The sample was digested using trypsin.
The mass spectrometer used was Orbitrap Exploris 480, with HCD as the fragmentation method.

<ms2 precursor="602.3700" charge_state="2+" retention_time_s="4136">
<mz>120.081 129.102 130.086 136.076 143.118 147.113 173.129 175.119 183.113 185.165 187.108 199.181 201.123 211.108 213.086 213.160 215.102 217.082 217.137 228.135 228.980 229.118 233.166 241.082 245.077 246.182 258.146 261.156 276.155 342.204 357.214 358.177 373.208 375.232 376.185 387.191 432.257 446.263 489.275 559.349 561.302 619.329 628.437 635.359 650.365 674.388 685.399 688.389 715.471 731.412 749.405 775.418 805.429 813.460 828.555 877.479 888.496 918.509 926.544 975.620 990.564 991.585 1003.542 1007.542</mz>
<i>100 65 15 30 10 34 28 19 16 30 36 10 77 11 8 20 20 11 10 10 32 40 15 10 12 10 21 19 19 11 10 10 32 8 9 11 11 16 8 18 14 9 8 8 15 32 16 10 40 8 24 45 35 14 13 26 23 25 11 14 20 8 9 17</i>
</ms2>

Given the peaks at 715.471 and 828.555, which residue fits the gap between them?
They sit 113.084 apart, and that matches leucine or isoleucine (L/I) (residue mass 113.084).

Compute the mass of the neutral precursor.
It comes to 1202.725 Da, via (m/z − 1.00728) × 2.

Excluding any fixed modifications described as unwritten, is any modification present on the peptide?
No modifications to list.

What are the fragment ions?
120.081 → imm(F)
201.123 → a2+
129.102 → y1-H2O+
715.471 → y7+
229.118 → b2+
147.113 → y1+
258.146 → int SVA
130.086 → y1-NH3+
975.620 → y9+
828.555 → y8+
211.108 → b2-H2O+
358.177 → b3-H2O+
246.182 → y2+
357.214 → int SVAV
376.185 → b3+
489.275 → b4+
628.437 → y6+

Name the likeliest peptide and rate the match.
EVFLSVAVLVK
Conf.: almost certain, 99%

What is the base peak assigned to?
At m/z 120.081 the ion is imm(F), which denotes the immonium ion of phenylalanine.

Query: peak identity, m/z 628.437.
The ion at m/z 628.437 is y6+, corresponding to the last 6 residues (VAVLVK), charge 1+.

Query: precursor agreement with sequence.
The m/z calculates to 602.3710, so the error is -1.7 ppm.

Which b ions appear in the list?
b2, b3 and b4.